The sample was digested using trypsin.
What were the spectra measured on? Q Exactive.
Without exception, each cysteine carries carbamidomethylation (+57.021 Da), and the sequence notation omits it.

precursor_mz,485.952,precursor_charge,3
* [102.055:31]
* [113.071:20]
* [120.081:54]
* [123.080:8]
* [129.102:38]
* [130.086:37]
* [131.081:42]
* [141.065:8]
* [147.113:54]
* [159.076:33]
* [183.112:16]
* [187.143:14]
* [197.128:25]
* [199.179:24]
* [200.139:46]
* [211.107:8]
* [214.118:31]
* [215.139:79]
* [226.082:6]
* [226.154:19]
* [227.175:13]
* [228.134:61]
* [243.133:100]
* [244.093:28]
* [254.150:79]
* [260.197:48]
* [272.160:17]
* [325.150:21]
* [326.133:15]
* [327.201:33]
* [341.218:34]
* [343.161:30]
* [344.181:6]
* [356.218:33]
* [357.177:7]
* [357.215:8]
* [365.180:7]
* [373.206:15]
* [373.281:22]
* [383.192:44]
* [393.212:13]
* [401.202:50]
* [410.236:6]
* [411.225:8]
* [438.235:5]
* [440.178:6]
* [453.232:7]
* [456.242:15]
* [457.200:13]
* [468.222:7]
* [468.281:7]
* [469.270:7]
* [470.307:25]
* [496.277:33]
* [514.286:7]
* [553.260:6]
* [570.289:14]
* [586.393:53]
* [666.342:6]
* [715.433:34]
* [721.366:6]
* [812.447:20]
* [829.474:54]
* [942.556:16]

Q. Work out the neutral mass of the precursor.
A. Neutral mass = 3 × (m/z − 1.00728) = 1454.834 Da.

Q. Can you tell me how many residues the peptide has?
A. Residues: 13.

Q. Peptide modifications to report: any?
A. No modification to report.

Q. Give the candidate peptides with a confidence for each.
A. GTIEILNEVNLIK
Conf.: very strong, 99%
Other contenders: none close

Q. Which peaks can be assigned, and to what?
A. imm E (102.055), y1-H2O+ (129.102), y1-NH3+ (130.086), a2+ (131.081), b2-H2O+ (141.065), y1+ (147.113), b2+ (159.076), y3++ (187.143), internal TI-H2O (197.128), internal IL-CO (199.179), internal LN-CO (200.139), internal VN (214.118), internal TI (215.139), internal NE-H2O (226.082), internal IL (227.175), internal LN (228.134), internal IE (243.133), internal NE (244.093), b3-H2O+ (254.150), y2+ (260.197), b3+ (272.160), internal NEV-H2O (325.150), internal VNL (327.201), internal ILN (341.218), internal NEV (343.161), internal TIE (344.181), internal IEI (356.218), internal LNE (357.177), a4+ (373.206), y3+ (373.281), b4-H2O+ (383.192), b4+ (401.202), internal LNEV (456.242), internal NEVN (457.200), b5-H2O+ (496.277), b5+ (514.286), y5+ (586.393), y6+ (715.433), y7-NH3+ (812.447), y7+ (829.474), y8+ (942.556)

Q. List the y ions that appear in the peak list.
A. y1, y2, y3, y5, y6, y7 and y8.